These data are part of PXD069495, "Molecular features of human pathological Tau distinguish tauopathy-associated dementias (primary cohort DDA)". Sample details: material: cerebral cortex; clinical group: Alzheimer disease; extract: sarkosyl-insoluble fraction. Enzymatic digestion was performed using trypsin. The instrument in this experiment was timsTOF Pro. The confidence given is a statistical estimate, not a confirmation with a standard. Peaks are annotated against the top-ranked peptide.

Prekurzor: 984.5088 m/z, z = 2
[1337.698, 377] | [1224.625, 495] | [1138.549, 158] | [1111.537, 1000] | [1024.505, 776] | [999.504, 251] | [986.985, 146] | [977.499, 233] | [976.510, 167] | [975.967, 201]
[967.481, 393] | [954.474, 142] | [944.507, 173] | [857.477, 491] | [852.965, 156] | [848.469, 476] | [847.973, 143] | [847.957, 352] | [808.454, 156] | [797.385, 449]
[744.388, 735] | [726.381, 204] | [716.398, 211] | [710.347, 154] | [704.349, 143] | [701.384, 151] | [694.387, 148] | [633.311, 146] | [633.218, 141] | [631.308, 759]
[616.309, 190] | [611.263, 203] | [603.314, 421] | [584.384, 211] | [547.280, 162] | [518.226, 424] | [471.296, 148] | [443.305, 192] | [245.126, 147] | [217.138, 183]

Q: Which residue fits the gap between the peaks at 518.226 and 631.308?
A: The match is leucine or isoleucine (L/I): gap 113.082, residue mass 113.084.

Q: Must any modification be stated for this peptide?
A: None to report.

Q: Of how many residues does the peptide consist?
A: It contains 19 residues.

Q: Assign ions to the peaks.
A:
y5+: 547.280
y6+: 710.347
y7+: 797.385
y9+: 967.481
y10+: 1024.505
y11+: 1111.537
y12+: 1224.625
y13+: 1337.698
y16++: 847.957
b5+: 518.226
b6+: 631.308
b7+: 744.388
b8+: 857.477
b9+: 944.507
b7-H2O+: 726.381
a6+: 603.314
a7+: 716.398
int(PF): 245.126
int(PFII): 471.296
int(PFIIL): 584.384

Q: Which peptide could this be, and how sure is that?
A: SGEPFIILSGGLSYDTVGR
Probability: 99%

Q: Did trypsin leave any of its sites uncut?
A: None were missed.

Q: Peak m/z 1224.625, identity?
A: The signal at m/z 1224.625 corresponds to y12+, namely the last 12 residues (LSGGLSYDTVGR), charge 1+.

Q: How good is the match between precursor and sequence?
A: Calculation gives m/z 984.5073, hence an error of +1.5 ppm.

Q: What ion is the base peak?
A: m/z 1111.537: y11+, the last 11 residues (SGGLSYDTVGR), charge 1+.